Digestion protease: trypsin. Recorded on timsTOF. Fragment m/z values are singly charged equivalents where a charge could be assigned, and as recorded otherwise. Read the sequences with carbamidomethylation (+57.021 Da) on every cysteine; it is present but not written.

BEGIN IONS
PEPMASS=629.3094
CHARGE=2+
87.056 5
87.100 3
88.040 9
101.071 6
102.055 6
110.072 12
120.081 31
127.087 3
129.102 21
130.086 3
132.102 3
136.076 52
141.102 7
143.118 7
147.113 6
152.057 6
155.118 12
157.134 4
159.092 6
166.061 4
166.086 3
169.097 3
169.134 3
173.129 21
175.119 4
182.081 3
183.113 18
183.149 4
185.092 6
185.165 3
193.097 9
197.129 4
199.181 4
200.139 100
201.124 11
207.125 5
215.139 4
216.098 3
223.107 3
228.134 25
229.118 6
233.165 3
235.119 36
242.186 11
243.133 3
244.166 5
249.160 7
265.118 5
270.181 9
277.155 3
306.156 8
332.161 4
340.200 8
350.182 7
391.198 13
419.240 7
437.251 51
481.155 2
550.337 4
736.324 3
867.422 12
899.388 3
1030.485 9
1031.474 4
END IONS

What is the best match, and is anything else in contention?
NLYSDDIPHAL [99%]

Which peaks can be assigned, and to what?
y1 at 132.102; y3 at 340.200; y4 at 437.251; y5 at 550.337; y8 at 867.422; y9 at 1030.485; b2 at 228.134; b3 at 391.198; y4-H2O at 419.240; a1 at 87.056; a2 at 200.139; internal DI-CO at 201.124; internal PH-CO at 207.125; internal DI at 229.118; internal PH at 235.119; internal LY-CO at 249.160; internal LY at 277.155; internal PHA at 306.156; internal YSDD at 481.155; imm D at 88.040; imm H at 110.072; imm Y at 136.076

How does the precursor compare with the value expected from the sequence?
We calculate m/z 629.3091, so the error is +0.4 ppm.

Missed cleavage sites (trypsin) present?
There are none.